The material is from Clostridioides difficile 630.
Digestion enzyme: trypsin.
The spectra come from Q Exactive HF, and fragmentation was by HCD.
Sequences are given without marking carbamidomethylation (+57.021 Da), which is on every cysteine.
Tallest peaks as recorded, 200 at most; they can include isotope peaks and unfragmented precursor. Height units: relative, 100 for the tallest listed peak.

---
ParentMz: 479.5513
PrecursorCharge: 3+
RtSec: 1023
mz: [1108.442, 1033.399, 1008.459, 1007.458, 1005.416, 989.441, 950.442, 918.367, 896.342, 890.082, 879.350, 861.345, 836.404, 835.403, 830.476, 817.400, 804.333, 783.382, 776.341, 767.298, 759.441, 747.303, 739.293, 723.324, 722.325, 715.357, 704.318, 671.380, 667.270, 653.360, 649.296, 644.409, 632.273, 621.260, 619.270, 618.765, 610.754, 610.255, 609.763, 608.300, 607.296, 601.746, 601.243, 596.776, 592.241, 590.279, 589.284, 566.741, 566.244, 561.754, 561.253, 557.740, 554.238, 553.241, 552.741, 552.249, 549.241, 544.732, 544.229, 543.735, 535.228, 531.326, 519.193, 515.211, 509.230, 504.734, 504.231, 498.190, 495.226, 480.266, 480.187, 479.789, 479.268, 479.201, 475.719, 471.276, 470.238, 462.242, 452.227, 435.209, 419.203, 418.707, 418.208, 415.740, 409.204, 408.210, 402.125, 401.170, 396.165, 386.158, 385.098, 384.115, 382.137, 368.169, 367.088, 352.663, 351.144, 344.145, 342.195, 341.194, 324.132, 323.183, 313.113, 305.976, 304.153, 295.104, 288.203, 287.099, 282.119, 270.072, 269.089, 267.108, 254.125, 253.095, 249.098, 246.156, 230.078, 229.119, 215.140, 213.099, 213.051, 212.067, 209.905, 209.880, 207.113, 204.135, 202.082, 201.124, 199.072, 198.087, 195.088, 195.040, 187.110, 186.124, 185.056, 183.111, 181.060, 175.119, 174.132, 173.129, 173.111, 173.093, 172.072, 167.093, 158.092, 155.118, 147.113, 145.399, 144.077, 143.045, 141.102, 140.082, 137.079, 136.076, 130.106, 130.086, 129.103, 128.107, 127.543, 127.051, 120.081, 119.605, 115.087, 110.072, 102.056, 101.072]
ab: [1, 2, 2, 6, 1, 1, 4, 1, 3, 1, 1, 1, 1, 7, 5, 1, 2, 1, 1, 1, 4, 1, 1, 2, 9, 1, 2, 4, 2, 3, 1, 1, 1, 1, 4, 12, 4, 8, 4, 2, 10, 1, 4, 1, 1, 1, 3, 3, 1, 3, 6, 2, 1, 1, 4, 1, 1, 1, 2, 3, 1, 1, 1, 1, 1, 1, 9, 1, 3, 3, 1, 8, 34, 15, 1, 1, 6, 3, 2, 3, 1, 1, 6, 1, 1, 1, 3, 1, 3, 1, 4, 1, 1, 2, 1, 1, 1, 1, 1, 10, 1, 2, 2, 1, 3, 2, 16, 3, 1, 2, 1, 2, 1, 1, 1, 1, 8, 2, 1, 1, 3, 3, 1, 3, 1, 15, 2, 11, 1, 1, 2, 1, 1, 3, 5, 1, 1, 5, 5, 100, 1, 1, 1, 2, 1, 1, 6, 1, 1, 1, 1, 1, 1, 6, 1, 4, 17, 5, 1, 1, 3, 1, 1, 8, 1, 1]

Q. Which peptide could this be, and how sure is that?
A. {"SLDNGDLDHEHGK": 0.99}

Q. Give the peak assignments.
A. imm(E) at 102.06, imm(H) at 110.07, y(1)-H2O at 129.10, y(1)-NH3 at 130.09, y(1)-H2O 13C at 130.11, NG-CO internal at 144.08, y(1) at 147.11, HG-CO internal at 167.09, NG internal at 172.07, a(2) at 173.13, a(2) 13C at 174.13, b(2)-H2O at 183.11, y(2)-H2O at 186.12, y(2)-NH3 at 187.11, HG internal at 195.09, b(2) at 201.12, DN-CO internal at 202.08, y(2) at 204.14, LD internal at 229.12, DN internal at 230.08, HE-H2O internal at 249.10, DH internal at 253.10, HE internal at 267.11, DNG internal at 287.10, y(5)^2 at 304.15, y(3)-H2O at 323.18, EHG internal at 324.13, y(3) at 341.19, y(3) 13C at 342.20, DLD internal at 344.15, y(6)-H2O^2 at 352.66, DHE internal at 382.14, GDLD internal at 401.17, DNGD internal at 402.13, y(7)-H2O^2 at 409.20, y(7)^2 at 418.21, y(7)^2 13C at 418.71, y(4)-H2O at 452.23, y(4) at 470.24, y(8)^2 at 475.72, y(9)-H2O^2 at 495.23, y(9)^2 at 504.23, y(9)^2 13C at 504.73, DHEH internal at 519.19, y(10)-H2O^2 at 552.25, y(10)-NH3^2 at 552.74, y(10)-NH3^2 13C at 553.24, y(10)^2 at 561.25, y(10)^2 13C at 561.75, y(5)-H2O at 589.28, y(5) at 607.30, y(5) 13C at 608.30, y(11)-H2O^2 at 609.76, y(11)-NH3^2 at 610.26, y(11)-NH3^2 13C at 610.75, y(11)^2 at 618.77, y(11)^2 13C at 619.27, y(6)-H2O at 704.32, y(6) at 722.33, y(6) 13C at 723.32, y(7)-H2O at 817.40, y(7) at 835.40, y(7) 13C at 836.40, y(8) at 950.44, y(9)-H2O at 989.44, y(9) at 1007.46, y(9) 13C at 1008.46

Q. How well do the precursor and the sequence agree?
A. Theoretical m/z 479.5515; mass error -0.5 ppm.

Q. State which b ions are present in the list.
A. b2.